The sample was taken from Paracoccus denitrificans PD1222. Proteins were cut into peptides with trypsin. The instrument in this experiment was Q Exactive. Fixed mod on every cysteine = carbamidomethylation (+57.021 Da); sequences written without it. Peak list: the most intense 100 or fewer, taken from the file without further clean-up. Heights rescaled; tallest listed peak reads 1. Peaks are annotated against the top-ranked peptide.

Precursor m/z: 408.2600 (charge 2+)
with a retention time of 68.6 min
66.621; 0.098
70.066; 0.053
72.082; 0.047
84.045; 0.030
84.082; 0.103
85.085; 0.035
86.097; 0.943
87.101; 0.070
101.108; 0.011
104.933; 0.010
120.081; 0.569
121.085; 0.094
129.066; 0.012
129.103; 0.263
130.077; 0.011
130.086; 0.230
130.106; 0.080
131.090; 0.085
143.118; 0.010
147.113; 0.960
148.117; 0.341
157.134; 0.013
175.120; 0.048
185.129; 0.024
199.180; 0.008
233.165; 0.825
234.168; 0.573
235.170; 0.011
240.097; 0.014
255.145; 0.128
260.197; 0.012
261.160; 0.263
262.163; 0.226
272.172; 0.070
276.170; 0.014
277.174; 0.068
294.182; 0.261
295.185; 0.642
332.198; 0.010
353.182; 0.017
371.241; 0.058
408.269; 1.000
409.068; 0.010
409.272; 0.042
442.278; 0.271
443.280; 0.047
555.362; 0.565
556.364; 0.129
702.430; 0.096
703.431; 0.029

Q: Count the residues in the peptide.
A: Its length is 7 residues.

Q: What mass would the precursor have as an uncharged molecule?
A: Neutral mass = 2 × (m/z − 1.00728) = 814.505 Da.

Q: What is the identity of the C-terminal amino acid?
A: Arginine (R)

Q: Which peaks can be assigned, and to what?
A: immonium P = 70.07; immonium V = 72.08; immonium L/I = 86.10; immonium L/I iso1 = 87.10; immonium F = 120.08; immonium F iso1 = 121.09; int(LA-CO) = 157.13; y1 = 175.12; int(LA) = 185.13; a2 = 233.17; y2-NH3 = 255.15; b2 = 261.16; y2 = 272.17; int(FLA) = 332.20; y3 = 371.24; y4 = 442.28; y4 iso1 = 443.28; y5 = 555.36; y5 iso1 = 556.36; y6 = 702.43; y6 iso1 = 703.43

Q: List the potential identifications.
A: LFLAVPR [almost certain, 99%]

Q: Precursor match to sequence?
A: Taking 408.2605 as the calculated m/z, the error equals -1.3 ppm.

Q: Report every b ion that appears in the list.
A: b2.

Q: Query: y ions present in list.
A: y1, y2, y3, y4, y5 and y6.

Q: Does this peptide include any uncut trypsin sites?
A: The peptide contains none.